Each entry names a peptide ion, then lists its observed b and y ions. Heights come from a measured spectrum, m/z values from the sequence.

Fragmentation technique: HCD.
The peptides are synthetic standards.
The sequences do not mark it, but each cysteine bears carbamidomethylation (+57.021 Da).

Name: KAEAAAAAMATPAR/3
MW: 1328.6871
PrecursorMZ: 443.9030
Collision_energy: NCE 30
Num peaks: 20
172.108 10 y3^2
175.119 19 y1
200.139 2 b2
222.632 1 y4^2
246.156 3 y2
307.169 3 b7^2
329.182 4 b3
342.687 2 b8^2
343.209 43 y3
443.726 8 b10^2
444.257 100 y4
471.256 16 b5
515.294 77 y5
542.293 38 b6
613.330 51 b7
646.334 35 y6
684.367 64 b8
717.371 12 y7
815.408 15 b9
886.445 1 b10

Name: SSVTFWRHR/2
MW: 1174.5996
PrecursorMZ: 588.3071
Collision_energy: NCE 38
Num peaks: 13
175.071 21 b2
175.119 100 y1
274.140 6 b3
312.178 23 y2
375.187 11 b4
401.217 6 y5^2
451.741 4 y6^2
468.279 4 y3
501.275 7 y7^2
654.358 4 y4
801.427 6 y5
864.436 22 b7
902.474 10 y6

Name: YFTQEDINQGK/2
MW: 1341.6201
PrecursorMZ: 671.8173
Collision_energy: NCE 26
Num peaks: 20
147.113 3 y1
204.134 16 y2
311.139 56 b2
332.193 9 y3
412.187 17 b3
446.236 25 y4
466.228 7 y8^2
516.751 36 y9^2
540.245 3 b4
559.320 14 y5
590.286 10 y10^2
669.288 4 b5
674.347 31 y6
784.315 3 b6
803.389 54 y7
897.399 2 b7
931.448 30 y8
1032.496 100 y9
1139.500 2 b9
1179.564 7 y10

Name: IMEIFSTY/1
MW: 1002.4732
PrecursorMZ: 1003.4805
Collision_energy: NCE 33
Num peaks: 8
182.081 4 y1
245.132 37 b2
283.129 11 y2
370.161 3 y3
374.174 100 b3
487.258 11 b4
517.229 2 y4
634.327 2 b5

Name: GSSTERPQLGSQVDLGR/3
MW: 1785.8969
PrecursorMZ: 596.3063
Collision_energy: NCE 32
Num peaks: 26
145.061 1 b2
175.119 3 y1
232.140 5 y2
344.193 1 y6^2
345.224 20 y3
358.172 4 b7^2
387.709 2 y7^2
422.201 8 b8^2
460.251 18 y4
472.762 1 y9^2
478.743 8 b9^2
507.254 4 b10^2
559.320 21 y5
585.317 17 y11^2
618.284 100 b6
687.378 10 y6
715.337 5 b7
774.410 19 y7
831.432 68 y8
843.396 50 b8
944.516 28 y9
956.480 6 b9
1013.501 4 b10
1072.575 3 y10
1100.533 1 b11
1169.627 1 y11

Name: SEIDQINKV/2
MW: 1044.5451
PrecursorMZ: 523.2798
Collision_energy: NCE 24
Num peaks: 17
118.086 6 y1
217.082 100 b2
246.181 16 y2
330.166 17 b3
360.224 20 y3
415.243 21 y7^2
445.193 6 b4
464.740 10 b8^2
473.308 11 y4
573.251 12 b5
601.367 14 y5
686.336 15 b6
716.394 65 y6
800.378 9 b7
829.478 94 y7
928.473 7 b8
958.520 2 y8

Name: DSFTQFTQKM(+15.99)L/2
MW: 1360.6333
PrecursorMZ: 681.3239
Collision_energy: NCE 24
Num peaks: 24
132.102 5 y1
203.066 16 b2
279.137 66 y2
350.135 29 b3
407.232 79 y3
451.182 61 b4
456.236 8 y7^2
506.760 16 y8^2
535.291 32 y4
542.259 66 b9^2
579.241 37 b5
580.294 37 y9^2
615.777 66 b10^2
623.810 5 y10^2
636.339 84 y5
726.309 45 b6
783.407 100 y6
827.357 21 b7
911.466 50 y7
955.416 26 b8
1012.513 61 y8
1083.510 29 b9
1159.582 8 y9
1230.546 11 b10

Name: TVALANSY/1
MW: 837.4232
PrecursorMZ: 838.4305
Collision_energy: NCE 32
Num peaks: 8
201.123 35 b2
269.113 12 y2
272.160 100 b3
383.156 6 y3
385.245 22 b4
454.193 4 y4
456.282 6 b5
657.357 3 b7

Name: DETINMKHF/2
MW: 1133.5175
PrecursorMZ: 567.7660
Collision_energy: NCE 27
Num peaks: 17
166.086 73 y1
245.077 88 b2
303.145 52 y2
338.665 6 y5^2
346.124 74 b3
395.207 11 y6^2
431.240 15 y3
445.731 100 y7^2
459.209 13 b4
485.227 25 b8^2
510.253 40 y8^2
562.281 39 y4
676.324 100 y5
789.408 52 y6
832.387 7 b7
890.455 64 y7
969.446 6 b8

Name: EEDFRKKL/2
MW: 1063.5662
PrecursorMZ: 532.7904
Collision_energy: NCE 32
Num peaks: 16
132.102 10 y1
259.092 13 b2
260.197 29 y2
346.234 37 y5^2
374.119 3 b3
388.292 6 y3
403.748 27 y6^2
467.243 100 b7^2
468.269 29 y7^2
544.393 16 y4
677.289 8 b5
691.461 47 y5
805.384 34 b6
806.488 74 y6
933.479 19 b7
935.531 13 y7